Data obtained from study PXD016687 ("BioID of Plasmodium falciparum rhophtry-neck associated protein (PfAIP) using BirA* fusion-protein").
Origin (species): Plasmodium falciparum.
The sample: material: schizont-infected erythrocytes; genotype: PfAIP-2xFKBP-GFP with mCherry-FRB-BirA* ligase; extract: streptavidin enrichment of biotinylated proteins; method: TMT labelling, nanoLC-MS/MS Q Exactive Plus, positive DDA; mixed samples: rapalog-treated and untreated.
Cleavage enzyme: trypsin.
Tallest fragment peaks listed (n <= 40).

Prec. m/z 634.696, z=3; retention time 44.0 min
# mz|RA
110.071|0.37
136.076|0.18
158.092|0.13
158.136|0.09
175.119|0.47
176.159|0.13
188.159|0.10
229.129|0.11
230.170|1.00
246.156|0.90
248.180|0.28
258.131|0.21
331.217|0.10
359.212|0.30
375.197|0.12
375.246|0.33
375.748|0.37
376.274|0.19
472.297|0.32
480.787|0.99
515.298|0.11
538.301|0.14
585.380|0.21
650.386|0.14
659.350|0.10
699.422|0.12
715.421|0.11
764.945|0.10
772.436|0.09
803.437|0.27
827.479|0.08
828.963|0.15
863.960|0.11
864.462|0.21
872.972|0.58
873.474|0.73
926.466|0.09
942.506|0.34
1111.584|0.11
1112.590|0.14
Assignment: [TMT6plex]-ELINQN[Deamidated]K[TMT6plex]VEEAR
Match probability: 99%
Modifications: a TMT 6/10/11-plex tag on the N-terminus, deamidation on N6 and a TMT 6/10/11-plex tag on K7
Molecular formula: C76[13C]8H142N20[15N]2O27
Monoisotopic mass: 1901.0624 Da
Backbone bonds with an ion: 10 of 11
From protein: Uncharacterized protein (PF3D7_1404900, Q8IM45)
Position in protein: 57-68
Precursor neutral mass: 1901.066 Da
Order not fixed by the main ion series: V8-E9
Peak labels: whole tag (230.170), y(6)^2 (480.787), y(2) (246.156), y(1) (175.119), b(6) (942.506), b(2) (472.297), b(1) (359.212), b(3) (585.380), b(10)^2 (828.963), y(7)^2 (538.301), b(7)^2 (650.386), y(1)-NH3 (158.092), y(3) (375.197), b(4) (699.422), internal K[TMT6plex]VEE (715.421), y(2)-NH3 (229.129), a(1) (331.217), y(9)^2 (659.350), y(11)^2 (772.436), b(5) (827.479)